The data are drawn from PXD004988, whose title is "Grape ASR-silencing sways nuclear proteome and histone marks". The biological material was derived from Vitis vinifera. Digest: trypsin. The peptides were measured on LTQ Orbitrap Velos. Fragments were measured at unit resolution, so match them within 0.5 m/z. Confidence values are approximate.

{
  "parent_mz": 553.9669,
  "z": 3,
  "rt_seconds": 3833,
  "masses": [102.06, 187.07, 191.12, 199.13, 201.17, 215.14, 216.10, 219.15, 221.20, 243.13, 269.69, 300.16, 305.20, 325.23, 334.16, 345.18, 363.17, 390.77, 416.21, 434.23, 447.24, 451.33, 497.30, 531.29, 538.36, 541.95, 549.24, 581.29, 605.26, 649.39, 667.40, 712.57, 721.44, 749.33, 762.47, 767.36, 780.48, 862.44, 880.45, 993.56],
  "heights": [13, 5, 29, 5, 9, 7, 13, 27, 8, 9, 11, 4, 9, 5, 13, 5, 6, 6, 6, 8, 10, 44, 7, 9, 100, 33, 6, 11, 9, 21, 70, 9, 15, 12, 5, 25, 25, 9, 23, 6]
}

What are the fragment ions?
- y1, 451.33
- y2, 538.36
- y2++, 269.69
- y3, 667.40
- y3++, 334.16
- y4, 780.48
- y4++, 390.77
- y5++, 447.24
- y10++, 721.44
- b2, 219.15
- b4, 434.23
- b5, 581.29
- b7, 767.36
- b8, 880.45
- b9, 993.56
- b9++, 497.30
- b11++, 605.26
- y3-H2O, 649.39
- y4-H2O, 762.47
- y7-H2O++, 531.29
- y10-H2O++, 712.57
- b2-H2O, 201.17
- b4-H2O, 416.21
- b7-H2O, 749.33
- b8-H2O, 862.44
- a2, 191.12

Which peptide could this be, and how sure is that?
AFSQFGEILESK(+304.21) (0.99)